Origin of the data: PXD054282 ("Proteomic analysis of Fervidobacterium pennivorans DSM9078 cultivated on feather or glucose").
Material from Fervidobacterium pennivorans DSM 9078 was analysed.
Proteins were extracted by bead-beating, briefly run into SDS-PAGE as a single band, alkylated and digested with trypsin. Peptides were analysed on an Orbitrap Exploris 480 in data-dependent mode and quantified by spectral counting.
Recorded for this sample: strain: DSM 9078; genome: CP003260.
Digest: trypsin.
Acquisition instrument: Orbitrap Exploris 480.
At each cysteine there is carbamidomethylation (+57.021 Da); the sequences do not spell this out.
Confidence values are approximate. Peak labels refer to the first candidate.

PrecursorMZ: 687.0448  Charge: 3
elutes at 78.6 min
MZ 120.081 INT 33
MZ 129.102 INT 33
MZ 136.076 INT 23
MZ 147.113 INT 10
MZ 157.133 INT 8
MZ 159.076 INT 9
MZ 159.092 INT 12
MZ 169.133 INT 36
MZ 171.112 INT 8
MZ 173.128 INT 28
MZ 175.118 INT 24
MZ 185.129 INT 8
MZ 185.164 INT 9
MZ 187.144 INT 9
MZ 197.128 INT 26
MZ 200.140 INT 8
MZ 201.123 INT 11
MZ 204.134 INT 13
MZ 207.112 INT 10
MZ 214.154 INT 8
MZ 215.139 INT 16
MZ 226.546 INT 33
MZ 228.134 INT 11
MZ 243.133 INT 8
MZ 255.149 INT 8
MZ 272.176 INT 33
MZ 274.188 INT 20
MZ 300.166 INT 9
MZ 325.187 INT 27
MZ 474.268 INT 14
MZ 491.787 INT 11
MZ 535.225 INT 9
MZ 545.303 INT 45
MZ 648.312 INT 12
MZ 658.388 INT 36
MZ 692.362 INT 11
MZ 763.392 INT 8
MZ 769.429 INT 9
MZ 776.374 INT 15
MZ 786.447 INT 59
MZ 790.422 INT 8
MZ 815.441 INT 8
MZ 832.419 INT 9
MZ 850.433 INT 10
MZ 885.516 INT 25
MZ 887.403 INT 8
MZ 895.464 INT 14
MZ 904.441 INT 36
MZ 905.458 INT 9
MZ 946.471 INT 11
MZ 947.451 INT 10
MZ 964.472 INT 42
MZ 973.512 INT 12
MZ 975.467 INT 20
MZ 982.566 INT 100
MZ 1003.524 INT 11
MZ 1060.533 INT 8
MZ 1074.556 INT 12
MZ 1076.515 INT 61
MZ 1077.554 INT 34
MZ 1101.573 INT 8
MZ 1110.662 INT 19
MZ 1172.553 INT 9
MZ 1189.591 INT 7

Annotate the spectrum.
120.08 [immonium F], 157.13 [int IA-CO], 159.08 [int AS], 169.13 [int PV-CO], 175.12 [y1], 185.13 [int IA], 187.14 [int IT-CO], 197.13 [int PV], 200.14 [int NL-CO], 215.14 [int IT], 228.13 [int NL], 274.19 [y2], 325.19 [int NLP], 474.27 [y4], 491.79 [y9^2], 545.30 [y5], 658.39 [y6], 692.36 [b6], 763.39 [b7], 769.43 [y7-NH3], 786.45 [y7], 815.44 [y15^2], 832.42 [b8-H2O], 850.43 [b8], 885.52 [y8], 946.47 [b9-H2O], 947.45 [b9-NH3], 964.47 [b9], 982.57 [y9], 1060.53 [b10-NH3], 1077.55 [b10]

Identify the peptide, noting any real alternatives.
KITSFDASNLPVQIAAEVR (firm, 99%)

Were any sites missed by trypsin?
1, after K1.

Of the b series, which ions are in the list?
b6, b7, b8, b9 and b10.

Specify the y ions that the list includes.
y1, y2, y4, y5, y6, y7, y8, y9 and y15.

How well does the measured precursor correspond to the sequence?
Expected m/z 687.0443; deviation +0.8 ppm.